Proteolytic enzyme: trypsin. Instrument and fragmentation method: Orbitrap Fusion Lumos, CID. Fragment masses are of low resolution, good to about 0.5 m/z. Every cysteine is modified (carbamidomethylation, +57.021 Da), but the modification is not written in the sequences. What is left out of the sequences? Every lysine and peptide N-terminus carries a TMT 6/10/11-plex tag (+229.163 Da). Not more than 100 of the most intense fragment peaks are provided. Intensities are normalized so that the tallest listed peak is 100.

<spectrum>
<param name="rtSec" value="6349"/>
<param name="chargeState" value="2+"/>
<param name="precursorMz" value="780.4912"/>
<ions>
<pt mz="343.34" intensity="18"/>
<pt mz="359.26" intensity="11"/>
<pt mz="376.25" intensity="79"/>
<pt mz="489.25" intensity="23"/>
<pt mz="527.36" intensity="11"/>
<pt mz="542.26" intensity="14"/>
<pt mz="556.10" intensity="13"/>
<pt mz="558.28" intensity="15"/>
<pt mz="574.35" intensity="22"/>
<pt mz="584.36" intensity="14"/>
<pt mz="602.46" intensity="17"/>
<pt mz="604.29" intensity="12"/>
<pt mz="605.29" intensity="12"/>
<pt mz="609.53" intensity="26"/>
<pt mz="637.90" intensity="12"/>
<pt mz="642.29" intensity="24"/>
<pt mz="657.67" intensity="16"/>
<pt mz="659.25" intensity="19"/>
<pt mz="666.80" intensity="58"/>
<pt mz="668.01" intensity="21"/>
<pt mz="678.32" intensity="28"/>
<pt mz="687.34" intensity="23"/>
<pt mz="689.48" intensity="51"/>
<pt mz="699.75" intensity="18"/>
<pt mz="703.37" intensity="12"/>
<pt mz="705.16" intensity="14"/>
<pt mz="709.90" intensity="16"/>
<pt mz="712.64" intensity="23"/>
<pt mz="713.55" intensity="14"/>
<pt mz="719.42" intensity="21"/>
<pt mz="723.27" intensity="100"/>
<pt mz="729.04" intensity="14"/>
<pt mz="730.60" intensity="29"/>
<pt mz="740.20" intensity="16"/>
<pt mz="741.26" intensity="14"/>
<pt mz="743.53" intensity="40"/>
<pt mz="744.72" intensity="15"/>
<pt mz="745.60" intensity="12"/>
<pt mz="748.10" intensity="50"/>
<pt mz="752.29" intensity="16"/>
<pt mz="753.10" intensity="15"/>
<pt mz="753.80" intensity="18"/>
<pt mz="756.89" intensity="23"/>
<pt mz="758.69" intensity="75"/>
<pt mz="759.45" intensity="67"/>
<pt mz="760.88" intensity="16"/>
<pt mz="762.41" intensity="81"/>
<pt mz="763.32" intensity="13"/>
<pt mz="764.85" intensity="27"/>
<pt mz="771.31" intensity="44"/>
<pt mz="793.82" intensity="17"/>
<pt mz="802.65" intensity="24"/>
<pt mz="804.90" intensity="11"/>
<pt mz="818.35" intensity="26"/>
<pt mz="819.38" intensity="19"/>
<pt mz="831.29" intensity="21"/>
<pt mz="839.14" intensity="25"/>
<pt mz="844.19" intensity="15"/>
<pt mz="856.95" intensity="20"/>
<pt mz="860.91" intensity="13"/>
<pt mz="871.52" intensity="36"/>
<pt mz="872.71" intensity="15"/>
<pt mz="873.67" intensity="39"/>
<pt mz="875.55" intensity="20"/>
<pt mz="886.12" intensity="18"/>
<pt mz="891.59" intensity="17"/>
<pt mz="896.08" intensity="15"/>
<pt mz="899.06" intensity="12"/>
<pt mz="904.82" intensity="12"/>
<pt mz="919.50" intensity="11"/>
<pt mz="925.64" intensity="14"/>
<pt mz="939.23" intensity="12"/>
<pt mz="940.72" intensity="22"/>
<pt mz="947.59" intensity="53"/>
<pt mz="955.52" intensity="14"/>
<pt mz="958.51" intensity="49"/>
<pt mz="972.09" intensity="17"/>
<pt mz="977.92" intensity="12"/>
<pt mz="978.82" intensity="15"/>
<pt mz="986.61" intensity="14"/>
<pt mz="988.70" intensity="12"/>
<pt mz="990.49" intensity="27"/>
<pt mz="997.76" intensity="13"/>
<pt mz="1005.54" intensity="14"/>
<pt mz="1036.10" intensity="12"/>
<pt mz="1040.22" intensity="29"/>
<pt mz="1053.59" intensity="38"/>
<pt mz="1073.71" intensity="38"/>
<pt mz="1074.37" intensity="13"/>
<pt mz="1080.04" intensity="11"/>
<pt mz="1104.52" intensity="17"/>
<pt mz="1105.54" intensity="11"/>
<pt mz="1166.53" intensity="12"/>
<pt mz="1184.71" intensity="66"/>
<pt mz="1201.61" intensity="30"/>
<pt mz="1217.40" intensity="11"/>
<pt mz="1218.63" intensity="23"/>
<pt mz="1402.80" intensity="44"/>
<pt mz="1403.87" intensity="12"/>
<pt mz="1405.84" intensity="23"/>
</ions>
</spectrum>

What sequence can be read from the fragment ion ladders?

Precursor: m/z 780.4912; charge: 2+; neutral mass: 1558.968 Da.

Reading from the C-terminal end, the y series starts at water plus a proton (19.018):
y1 376.25: +357.23 = K(+229.16)
y2 489.25: +113.00 = L/I
y3 602.46: +113.21 = L/I
y4 689.48: +87.02 = S
y5 802.65: +113.17 = L/I
y6 873.67: +71.02 = A
y7 986.61: +112.94 = L/I
y8 1073.71: +87.10 = S
y9 1201.61: +127.90 = Q
From: last y ion; to: whole peptide (MH+); difference: 358.37 = E with the terminal +229.16

From the N-terminus, the b series, with one proton (1.007) as its origin:
b? 574.35: +573.34 = a gap that this step does not resolve
b? 687.34: +112.99 = L/I
b? 871.52: +184.18 = possibly A + L/I, or P + S (order not shown)
b? 958.51: +86.99 = S
b? 1184.71: +226.20 = possibly E + P, or L/I + L/I (order not shown)
Gap from the last b ion to MH+ - H2O: 357.25 = K(+229.16)

The match is EQSLALSILK (calculated mass 1558.970 Da). Caveat: nothing in these steps tells L from I.

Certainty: very strong
Labelled peaks: 376.25 -> y1, 1184.71 -> b9, 689.48 -> y4, 958.51 -> b7, 771.31 -> p-H2O++, 873.67 -> y6, 1073.71 -> y8, 1053.59 -> b8-H2O, 871.52 -> b6, 1201.61 -> y9, 802.65 -> y5, 489.25 -> y2, 687.34 -> b4, 574.35 -> b3, 602.46 -> y3, 872.71 -> b6 13C, 986.61 -> y7, 359.26 -> b1 or y1-NH3